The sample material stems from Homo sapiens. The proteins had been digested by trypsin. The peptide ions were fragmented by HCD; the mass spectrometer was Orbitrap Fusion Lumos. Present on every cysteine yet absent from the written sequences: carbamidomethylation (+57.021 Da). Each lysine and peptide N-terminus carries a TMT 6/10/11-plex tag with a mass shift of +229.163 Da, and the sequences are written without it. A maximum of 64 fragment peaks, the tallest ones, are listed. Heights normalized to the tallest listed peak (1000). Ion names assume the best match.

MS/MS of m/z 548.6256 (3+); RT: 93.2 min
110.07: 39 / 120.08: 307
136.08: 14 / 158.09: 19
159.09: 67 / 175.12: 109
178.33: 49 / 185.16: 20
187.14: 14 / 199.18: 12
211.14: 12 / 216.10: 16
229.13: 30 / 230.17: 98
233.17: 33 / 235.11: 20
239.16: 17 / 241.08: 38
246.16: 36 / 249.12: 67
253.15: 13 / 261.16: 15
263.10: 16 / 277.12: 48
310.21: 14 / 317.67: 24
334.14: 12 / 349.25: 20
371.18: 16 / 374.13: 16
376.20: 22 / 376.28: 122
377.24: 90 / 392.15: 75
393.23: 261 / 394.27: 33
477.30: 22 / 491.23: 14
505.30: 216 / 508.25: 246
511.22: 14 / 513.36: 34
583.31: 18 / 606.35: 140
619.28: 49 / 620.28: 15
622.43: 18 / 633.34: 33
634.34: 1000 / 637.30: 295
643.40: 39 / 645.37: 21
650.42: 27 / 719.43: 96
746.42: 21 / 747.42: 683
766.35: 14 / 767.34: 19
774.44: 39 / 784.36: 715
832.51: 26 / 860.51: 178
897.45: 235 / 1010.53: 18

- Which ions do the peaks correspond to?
  y1 = 175.12, y2 = 246.16, y3 = 393.23, y4 = 508.25, y5 = 637.30, y6 = 784.36, y7 = 897.45, y8 = 1010.53, b1 = 377.24, b2 = 505.30, b3 = 634.34, b4 = 747.42, b5 = 860.51, y1-NH3 = 158.09, y2-NH3 = 229.13, y3-NH3 = 376.20, y4-NH3 = 491.23, y5-H2O = 619.28, y6-H2O = 766.35, y6-NH3 = 767.34, a1 = 349.25, a2 = 477.30, a3 = 606.35, a4 = 719.43, a5 = 832.51, int(IF-CO) = 233.17, int(DF-CO) = 235.11, int(FE-CO) = 249.12, int(IF) = 261.16, int(DF) = 263.10, int(FE) = 277.12, int(DFA) = 334.14, int(FED-H2O) = 374.13, int(FED) = 392.15, immonium F = 120.08, cleaved tag = 230.17

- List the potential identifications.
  {"FQELIFEDFAR": 0.99}

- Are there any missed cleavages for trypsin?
  None were missed.